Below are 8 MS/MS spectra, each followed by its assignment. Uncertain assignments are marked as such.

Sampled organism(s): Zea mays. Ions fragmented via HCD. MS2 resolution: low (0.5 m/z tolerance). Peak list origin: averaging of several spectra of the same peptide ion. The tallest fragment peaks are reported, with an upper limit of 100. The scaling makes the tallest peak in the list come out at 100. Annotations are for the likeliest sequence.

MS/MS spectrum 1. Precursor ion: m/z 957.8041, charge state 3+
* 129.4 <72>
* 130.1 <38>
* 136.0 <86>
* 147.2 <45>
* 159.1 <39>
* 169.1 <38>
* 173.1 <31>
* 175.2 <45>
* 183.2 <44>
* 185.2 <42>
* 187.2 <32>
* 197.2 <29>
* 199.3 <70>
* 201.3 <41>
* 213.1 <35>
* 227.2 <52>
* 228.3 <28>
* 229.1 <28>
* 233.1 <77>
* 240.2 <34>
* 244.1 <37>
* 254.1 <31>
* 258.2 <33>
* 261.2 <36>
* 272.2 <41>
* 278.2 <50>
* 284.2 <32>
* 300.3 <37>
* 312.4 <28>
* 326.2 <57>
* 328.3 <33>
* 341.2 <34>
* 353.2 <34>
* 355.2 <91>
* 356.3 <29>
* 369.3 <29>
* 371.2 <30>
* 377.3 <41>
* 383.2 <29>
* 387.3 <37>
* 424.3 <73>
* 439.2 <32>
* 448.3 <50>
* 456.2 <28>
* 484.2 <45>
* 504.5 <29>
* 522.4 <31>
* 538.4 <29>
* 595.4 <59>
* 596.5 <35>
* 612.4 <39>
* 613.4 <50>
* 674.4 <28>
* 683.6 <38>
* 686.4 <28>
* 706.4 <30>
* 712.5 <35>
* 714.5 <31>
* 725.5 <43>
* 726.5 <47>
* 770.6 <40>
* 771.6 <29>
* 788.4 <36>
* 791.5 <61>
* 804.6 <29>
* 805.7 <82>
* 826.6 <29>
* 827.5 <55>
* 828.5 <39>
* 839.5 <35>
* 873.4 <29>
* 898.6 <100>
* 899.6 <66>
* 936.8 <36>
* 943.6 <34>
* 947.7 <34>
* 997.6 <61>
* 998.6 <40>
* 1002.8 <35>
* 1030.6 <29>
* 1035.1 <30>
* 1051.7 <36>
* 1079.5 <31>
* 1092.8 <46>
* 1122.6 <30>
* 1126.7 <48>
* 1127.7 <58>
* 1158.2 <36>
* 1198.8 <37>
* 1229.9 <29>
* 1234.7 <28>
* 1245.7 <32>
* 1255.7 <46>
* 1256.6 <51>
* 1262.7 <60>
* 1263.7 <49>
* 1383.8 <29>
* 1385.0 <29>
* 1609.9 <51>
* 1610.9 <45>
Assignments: 898.6: y8, 805.7: y14(2+), 233.1: a2, 424.3: b3, 899.6: y8 13C, 997.6: y9, 1262.7: b11, 595.4: y5, 827.5: y7, 1609.9: y14, 448.3: y4, 278.2: y2, 1263.7: b11 13C, 1126.7: y10, 726.5: y6, 1255.7: y11, 1610.9: y14 13C, 147.2: y1, 377.3: y3, 998.6: y9 13C, 261.2: b2, 1383.8: y12, 1385.0: y12 13C, 873.4: b15(2+), 1030.6: b9-H2O, 538.4: b4, 1234.7: a11
Sequence: M(+15.99)LYNGKPIDLTPEQEEVATMFAVMK (prob. 99%)
Modifications: oxidation on M1 | Explained intensity: 33% | Cleavages seen: 16 of 24

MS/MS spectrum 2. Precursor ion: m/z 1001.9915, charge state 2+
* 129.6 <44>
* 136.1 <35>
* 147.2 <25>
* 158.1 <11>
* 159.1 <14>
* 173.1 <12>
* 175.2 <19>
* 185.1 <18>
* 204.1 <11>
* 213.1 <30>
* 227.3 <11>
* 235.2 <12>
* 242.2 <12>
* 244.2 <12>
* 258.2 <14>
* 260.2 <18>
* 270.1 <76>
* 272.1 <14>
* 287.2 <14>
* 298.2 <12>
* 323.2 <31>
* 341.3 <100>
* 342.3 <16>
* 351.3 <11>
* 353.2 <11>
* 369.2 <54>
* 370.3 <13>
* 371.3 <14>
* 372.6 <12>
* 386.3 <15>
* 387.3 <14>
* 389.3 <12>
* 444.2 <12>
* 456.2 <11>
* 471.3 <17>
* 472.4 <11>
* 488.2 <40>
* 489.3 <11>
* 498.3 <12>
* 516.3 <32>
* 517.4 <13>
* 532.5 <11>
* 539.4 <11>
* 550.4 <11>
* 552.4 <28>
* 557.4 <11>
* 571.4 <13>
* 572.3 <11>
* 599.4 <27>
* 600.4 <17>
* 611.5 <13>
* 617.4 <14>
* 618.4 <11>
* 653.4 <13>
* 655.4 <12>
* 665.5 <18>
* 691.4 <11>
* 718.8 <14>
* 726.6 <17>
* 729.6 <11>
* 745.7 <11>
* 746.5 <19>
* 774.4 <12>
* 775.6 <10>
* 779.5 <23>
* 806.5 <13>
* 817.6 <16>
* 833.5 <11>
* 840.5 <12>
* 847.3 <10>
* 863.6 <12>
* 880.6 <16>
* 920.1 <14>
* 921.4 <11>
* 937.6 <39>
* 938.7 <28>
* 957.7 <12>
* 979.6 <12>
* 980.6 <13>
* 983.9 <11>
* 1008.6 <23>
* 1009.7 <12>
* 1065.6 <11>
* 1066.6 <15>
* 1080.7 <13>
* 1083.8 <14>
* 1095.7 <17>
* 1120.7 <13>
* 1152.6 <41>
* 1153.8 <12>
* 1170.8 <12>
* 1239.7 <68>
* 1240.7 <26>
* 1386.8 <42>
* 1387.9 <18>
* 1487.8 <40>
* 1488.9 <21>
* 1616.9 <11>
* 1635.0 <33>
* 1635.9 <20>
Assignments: 341.3: a4, 270.1: b3, 1239.7: y12, 369.2: b4, 1386.8: y13, 1152.6: y11, 488.2: a5, 1487.8: y14, 937.6: y8, 136.1: immonium Y, 1635.0: y15, 516.3: b5, 213.1: b2, 938.7: y8 13C, 552.4: y4, 599.4: b6-H2O, 1240.7: y12 13C, 147.2: y1, 1008.6: y9, 779.5: y6, 1488.9: y14 13C, 1635.9: y15 13C, 746.5: b7-H2O, 1387.9: y13 13C, 260.2: y2, 185.1: a2, 665.5: y5, 1095.7: y10, 880.6: y7, 1066.6: b11, 371.3: y3-H2O, 617.4: b6, 370.3: b4 13C, 517.4: b5 13C, 1009.7: y9 13C, 1153.8: y11 13C, 389.3: y3, 498.3: b5-H2O, 242.2: a3, 1616.9: y15-H2O, 351.3: b4-H2O, 833.5: b8-H2O
Sequence: PDGVFTFSGSAGTNLYELK (prob. 99%)
Modifications: none | Explained intensity: 59% | Cleavages seen: 17 of 18

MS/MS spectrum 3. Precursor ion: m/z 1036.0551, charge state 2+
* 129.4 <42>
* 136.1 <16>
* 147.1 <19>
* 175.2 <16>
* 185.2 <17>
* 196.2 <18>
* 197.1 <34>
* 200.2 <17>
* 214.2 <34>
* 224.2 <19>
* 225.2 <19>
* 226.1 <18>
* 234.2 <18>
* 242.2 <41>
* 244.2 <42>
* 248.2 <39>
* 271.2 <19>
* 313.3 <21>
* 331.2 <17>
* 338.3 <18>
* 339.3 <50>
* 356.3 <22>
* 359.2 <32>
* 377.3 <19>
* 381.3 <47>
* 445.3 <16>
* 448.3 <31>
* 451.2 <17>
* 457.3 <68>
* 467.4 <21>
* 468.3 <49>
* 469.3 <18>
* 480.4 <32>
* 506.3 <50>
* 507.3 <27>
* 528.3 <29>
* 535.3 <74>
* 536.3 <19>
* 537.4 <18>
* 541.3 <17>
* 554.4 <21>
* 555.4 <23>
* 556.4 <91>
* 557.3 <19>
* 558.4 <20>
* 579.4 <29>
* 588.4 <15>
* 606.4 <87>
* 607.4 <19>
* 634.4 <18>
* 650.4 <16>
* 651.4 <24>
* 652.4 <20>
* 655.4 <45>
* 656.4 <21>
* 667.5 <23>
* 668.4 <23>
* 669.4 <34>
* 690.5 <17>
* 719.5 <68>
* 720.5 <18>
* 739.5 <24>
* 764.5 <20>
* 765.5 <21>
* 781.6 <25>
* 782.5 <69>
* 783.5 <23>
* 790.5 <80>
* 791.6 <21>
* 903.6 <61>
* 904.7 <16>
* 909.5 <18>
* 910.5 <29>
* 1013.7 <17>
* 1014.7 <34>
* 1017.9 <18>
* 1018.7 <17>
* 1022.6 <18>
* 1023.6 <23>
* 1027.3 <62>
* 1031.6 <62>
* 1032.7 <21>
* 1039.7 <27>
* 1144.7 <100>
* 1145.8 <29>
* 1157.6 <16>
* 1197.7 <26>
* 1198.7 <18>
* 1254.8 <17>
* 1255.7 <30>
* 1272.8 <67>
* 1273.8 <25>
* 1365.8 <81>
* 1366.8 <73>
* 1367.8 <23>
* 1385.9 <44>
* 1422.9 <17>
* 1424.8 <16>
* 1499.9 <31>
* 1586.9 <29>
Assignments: 1144.7: y11, 606.4: y6, 790.5: y8, 535.3: y5, 782.5: b7-NH3, 719.5: y7, 457.3: a4, 1272.8: y12, 1031.6: y10, 1027.3: p-H2O(2+), 903.6: y9, 339.3: b3-NH3, 468.3: b4-NH3, 1385.9: y13, 242.2: b2, 248.2: y2, 669.4: b6-NH3, 214.2: a2, 1499.9: y14, 448.3: y4, 1586.9: y15, 1145.8: y11 13C, 910.5: b8-NH3, 1273.8: y12 13C, 555.4: b5-NH3, 1023.6: b9-NH3, 783.5: b7-NH3 13C, 356.3: b3, 1032.7: y10 13C, 467.4: b4-H2O, 791.6: y8 13C, 554.4: b5-H2O, 377.3: y3, 536.3: y5 13C, 147.1: y1, 224.2: b2-H2O, 225.2: b2-NH3, 607.4: y6 13C, 469.3: b4-NH3 13C, 1022.6: b9-H2O, 909.5: b8-H2O, 720.5: y7 13C, 338.3: b3-H2O, 1254.8: y12-H2O, 904.7: y9 13C, 588.4: y6-H2O
Sequence: QLNESNLQLQLALASAETK (prob. 99%)
Modifications: none | Explained intensity: 54% | Cleavages seen: 17 of 18

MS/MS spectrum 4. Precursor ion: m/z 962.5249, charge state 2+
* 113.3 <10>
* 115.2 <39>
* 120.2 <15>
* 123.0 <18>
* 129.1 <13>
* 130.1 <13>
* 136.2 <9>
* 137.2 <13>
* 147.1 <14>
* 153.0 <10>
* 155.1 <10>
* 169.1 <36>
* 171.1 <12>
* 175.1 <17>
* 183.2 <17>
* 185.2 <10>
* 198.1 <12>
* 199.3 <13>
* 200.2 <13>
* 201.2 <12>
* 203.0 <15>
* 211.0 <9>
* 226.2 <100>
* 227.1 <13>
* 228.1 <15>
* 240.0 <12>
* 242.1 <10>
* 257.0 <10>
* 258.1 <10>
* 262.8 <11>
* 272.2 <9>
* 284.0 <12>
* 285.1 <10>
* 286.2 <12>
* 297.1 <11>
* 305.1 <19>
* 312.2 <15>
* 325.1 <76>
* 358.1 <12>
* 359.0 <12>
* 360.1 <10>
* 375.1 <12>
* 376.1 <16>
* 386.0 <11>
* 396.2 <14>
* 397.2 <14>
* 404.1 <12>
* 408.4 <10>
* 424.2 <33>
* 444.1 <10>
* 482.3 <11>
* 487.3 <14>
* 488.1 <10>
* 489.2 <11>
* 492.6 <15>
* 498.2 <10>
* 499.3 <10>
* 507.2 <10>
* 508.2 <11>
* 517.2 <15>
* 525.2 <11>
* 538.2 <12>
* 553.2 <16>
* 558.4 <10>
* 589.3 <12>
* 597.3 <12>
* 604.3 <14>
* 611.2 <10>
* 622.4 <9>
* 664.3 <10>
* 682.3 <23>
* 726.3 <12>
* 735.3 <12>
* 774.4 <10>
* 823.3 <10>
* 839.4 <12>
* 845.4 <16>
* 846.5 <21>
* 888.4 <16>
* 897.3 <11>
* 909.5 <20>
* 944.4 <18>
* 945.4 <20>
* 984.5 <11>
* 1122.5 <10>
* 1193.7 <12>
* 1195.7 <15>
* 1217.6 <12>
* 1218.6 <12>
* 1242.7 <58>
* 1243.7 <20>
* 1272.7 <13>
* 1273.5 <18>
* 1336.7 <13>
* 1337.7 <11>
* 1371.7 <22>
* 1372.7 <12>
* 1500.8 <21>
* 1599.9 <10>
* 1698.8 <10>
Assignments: 226.2: b2, 325.1: b3, 1242.7: y11, 424.2: b4, 682.3: b6, 1371.7: y12, 846.5: y8, 1500.8: y13, 1243.7: y11 13C, 305.1: y3, 553.2: b5, 517.2: y5, 147.1: y1, 396.2: a4, 604.3: y6, 129.1: y1-H2O, 404.1: y4, 198.1: a2, 1372.7: y12 13C, 525.2: a5, 297.1: a3, 1599.9: y14, 499.3: y5-H2O, 664.3: b6-H2O, 1698.8: y15
Sequence: PQVVEEPWILESIVSAK (prob. 99%)
Modifications: none | Explained intensity: 37% | Cleavages seen: 11 of 16

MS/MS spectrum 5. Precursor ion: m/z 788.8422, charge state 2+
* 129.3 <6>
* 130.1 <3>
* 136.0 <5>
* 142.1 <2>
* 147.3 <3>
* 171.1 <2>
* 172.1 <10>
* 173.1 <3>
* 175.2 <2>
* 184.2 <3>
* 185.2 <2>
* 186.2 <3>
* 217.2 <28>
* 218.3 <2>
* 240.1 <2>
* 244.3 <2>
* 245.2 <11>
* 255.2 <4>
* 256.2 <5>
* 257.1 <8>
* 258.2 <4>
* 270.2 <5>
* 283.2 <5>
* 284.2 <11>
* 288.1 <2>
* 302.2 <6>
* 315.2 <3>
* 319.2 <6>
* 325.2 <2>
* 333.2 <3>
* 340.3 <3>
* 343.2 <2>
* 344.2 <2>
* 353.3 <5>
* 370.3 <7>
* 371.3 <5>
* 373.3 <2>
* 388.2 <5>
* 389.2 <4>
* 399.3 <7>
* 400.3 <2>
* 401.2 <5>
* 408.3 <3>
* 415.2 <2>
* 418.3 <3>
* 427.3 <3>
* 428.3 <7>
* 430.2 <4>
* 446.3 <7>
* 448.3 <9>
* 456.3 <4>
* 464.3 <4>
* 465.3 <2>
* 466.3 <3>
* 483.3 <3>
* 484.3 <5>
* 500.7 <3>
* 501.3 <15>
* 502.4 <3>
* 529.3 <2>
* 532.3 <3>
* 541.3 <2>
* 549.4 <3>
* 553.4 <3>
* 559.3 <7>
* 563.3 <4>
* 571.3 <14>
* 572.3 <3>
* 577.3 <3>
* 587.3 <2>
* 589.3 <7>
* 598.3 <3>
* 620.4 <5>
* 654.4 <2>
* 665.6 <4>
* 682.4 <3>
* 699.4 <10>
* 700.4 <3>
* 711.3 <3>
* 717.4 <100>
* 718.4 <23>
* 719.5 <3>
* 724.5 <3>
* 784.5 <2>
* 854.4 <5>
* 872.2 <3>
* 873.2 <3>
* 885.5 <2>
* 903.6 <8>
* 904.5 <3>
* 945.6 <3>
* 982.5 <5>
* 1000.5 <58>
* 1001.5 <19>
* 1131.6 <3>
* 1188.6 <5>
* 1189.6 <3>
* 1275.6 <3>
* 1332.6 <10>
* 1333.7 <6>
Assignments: 717.4: y7, 1000.5: y9, 217.2: a2, 718.4: y7 13C, 1001.5: y9 13C, 284.2: b3-H2O, 245.2: b2, 699.4: y7-H2O, 1332.6: y13, 448.3: y4, 903.6: y8, 559.3: b6-H2O, 428.3: b5-H2O, 446.3: b5, 1333.7: y13 13C, 319.2: y3, 1188.6: y11, 982.5: y9-H2O, 620.4: y6, 430.2: y4-H2O, 563.3: y5, 147.3: y1, 418.3: a5, 1189.6: y11 13C, 904.5: y8 13C, 549.4: a6, 1131.6: y10, 1275.6: y12, 577.3: b6, 244.3: y2-H2O, 885.5: y8-H2O
Sequence: MLGSGMPWPGDEGDK (prob. 99%)
Modifications: none | Explained intensity: 58% | Cleavages seen: 12 of 14

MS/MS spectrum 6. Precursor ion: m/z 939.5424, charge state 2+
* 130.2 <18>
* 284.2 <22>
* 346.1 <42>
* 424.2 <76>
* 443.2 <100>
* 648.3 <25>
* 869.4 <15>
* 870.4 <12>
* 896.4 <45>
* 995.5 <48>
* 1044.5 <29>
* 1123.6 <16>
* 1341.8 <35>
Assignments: 443.2: y4-NH3, 424.2: b3, 1341.8: y12, 1044.5: y9, 130.2: y1-NH3, 1123.6: y10-H2O
Sequence: LFYLSIPPNIFLDVVK (prob. 60%); or another sequence or form (prob. 40%)

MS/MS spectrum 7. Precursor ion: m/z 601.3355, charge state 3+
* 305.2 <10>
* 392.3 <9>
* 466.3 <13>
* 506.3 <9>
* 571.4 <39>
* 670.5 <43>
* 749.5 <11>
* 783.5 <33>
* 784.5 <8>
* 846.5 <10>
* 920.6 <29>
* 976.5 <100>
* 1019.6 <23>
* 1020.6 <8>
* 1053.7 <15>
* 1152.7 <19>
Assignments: 670.5: y6, 571.4: y5, 783.5: y7, 920.6: b10, 1019.6: b11, 1152.7: y11, 1053.7: y10, 749.5: b8 or b15(2+), 305.2: y3, 506.3: y15(3+), 392.3: y7(2+), 784.5: y7 13C, 1020.6: b11 13C
Sequence: LATGAHVVGNVLVHESAK (prob. 90%)
Modifications: none | Explained intensity: 68% | Cleavages seen: 8 of 17

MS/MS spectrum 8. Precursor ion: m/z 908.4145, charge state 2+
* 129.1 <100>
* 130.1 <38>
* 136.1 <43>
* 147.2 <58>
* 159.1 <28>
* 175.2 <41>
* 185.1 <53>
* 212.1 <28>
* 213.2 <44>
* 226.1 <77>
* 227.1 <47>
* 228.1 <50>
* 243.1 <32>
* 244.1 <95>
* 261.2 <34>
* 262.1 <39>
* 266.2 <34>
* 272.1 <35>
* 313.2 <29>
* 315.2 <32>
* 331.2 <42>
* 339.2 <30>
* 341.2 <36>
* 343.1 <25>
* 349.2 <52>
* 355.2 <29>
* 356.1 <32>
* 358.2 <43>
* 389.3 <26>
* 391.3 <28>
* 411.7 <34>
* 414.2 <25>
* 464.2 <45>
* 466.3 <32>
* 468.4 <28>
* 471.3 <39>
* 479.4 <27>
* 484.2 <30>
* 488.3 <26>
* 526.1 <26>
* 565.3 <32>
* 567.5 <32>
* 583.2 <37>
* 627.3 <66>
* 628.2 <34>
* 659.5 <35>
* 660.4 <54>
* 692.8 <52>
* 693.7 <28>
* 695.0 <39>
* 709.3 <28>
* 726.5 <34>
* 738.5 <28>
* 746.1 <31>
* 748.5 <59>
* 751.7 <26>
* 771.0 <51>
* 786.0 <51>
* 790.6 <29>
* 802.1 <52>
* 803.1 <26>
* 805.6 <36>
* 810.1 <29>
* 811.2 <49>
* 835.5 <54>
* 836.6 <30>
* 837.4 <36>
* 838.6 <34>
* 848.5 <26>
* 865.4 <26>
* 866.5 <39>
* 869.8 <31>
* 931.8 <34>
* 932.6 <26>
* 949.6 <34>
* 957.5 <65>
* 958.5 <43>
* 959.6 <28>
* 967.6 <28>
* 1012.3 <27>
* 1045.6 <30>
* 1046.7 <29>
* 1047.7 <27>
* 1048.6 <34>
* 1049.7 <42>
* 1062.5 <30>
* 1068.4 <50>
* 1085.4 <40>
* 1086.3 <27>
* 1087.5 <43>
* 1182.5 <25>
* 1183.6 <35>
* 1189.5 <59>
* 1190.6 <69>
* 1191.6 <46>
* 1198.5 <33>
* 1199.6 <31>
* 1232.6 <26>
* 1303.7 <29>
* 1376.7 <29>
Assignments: 129.1: y1-H2O, 627.3: y5, 957.5: y8, 1189.5: b10, 147.2: y1, 349.2: y3, 228.1: b2, 464.2: y4, 136.1: immonium Y, 958.5: y8 13C, 1085.4: y9, 262.1: y2, 471.3: b4, 628.2: y5 13C, 726.5: y6, 1198.5: y10, 356.1: b3, 1199.6: y10 13C, 339.2: b3-NH3, 1062.5: a9, 709.3: y6-NH3, 479.4: y8(2+), 1086.3: y9 13C
Sequence: LNQDFLQC(+57.02)AVYDSDK (prob. 99%)
Modifications: carbamidomethylation on C8 | Explained intensity: 26% | Cleavages seen: 12 of 14